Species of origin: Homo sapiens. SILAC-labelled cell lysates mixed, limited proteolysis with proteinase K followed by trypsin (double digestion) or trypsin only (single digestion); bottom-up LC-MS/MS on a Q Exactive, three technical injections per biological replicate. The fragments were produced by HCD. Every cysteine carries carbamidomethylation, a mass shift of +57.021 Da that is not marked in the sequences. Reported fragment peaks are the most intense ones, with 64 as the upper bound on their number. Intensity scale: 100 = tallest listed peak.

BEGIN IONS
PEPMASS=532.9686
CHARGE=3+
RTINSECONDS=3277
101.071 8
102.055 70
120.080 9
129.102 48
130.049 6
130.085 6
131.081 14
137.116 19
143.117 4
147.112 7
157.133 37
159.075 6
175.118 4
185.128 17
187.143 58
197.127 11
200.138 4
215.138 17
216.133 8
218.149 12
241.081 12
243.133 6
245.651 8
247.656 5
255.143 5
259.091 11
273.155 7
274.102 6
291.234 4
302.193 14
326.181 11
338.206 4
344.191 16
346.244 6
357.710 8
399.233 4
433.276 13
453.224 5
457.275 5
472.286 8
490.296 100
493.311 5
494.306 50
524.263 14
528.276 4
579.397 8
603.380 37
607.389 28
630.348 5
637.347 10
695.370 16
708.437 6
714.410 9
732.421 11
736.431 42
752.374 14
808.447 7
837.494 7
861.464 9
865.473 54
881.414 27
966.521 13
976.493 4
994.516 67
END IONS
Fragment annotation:
y1: 147.112
y2: 218.149
y3: 346.244
y4: 433.276
y5: 490.296
y5 2+: 245.651
y6: 603.380
y6 2+: 302.193
y7: 732.421
y8: 861.464
y11 2+: 630.348
b3: 338.206
b4: 494.306
b4 2+: 247.656
b5: 607.389
b6: 736.431
b7: 865.473
b8: 994.516
y1-H2O: 129.102
y1-NH3: 130.085
y2-H2O: 200.138
y5-H2O: 472.286
y7-H2O: 714.410
y7-H2O 2+: 357.710
a2: 197.127
a5: 579.397
a6: 708.437
a8: 966.521
int(IE-CO): 215.138
int(SK): 216.133
int(EE-H2O): 241.081
int(IE): 243.133
int(GSK-H2O): 255.143
int(EE): 259.091
int(GSK): 273.155
int(GSKA): 344.191
int(RIE): 399.233
int(RIEE): 528.276
Q immonium: 101.071
E immonium: 102.055
Best match: (pyro)-QLLRIEEELGSKAK
Confidence in the match: 99%
Molecular formula: C70H121N19O23 | Share of listed intensity explained: 71% | Bonds covered: 11 of 13 | Residues the ladder does not order: Q1-L3